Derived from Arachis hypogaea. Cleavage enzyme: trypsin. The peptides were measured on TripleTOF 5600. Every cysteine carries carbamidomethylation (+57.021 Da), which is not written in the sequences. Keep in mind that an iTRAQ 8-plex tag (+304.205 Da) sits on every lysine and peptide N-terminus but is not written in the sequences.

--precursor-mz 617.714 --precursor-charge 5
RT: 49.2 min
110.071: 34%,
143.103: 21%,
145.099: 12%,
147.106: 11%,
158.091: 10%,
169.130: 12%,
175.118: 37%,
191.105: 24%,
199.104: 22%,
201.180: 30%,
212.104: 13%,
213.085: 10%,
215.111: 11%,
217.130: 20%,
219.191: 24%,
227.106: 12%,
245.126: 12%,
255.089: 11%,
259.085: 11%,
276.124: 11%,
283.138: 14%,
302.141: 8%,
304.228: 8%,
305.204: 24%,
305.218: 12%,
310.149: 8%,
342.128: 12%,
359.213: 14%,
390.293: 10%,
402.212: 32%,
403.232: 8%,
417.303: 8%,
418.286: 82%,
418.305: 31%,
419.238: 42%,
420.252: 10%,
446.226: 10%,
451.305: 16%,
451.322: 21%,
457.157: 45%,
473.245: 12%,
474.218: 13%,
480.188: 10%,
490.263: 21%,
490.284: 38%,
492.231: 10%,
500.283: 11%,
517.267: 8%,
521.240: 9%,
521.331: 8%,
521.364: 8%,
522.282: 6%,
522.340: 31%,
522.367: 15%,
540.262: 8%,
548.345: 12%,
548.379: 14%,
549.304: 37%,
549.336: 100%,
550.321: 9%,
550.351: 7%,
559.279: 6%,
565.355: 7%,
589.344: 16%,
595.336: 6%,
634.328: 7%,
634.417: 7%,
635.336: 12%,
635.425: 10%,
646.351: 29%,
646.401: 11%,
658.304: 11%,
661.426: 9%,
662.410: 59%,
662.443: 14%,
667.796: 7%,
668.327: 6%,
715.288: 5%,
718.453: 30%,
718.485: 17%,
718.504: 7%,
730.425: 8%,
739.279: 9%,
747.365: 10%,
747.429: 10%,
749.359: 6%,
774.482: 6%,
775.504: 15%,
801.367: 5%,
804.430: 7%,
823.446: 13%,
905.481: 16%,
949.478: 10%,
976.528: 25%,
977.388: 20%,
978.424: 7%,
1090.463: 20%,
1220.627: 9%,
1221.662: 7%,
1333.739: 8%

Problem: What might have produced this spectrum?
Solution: IMLLPEDDPNATHIMIATGTGVAPFR - 99%

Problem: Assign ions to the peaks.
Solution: 175.118 -> y(1), 419.238 -> y(3), 490.284 -> y(4), 589.344 -> y(5), 646.351 -> y(6), 747.429 -> y(7), 804.430 -> y(8), 905.481 -> y(9), 976.528 -> y(10), 1220.627 -> y(12), 1333.739 -> y(13), 418.305 -> b(1), 549.336 -> b(2), 662.410 -> b(3), 775.504 -> b(4), 158.091 -> y(1)-NH3, 402.212 -> y(3)-NH3, 473.245 -> y(4)-NH3, 390.293 -> a(1), 521.331 -> a(2), 634.417 -> a(3), 283.138 -> PNA internal, 310.149 -> ATH internal, 342.128 -> PED internal, 457.157 -> PEDD internal, 521.240 -> PNATH internal, 634.328 -> PNATHI internal, 110.071 -> H immonium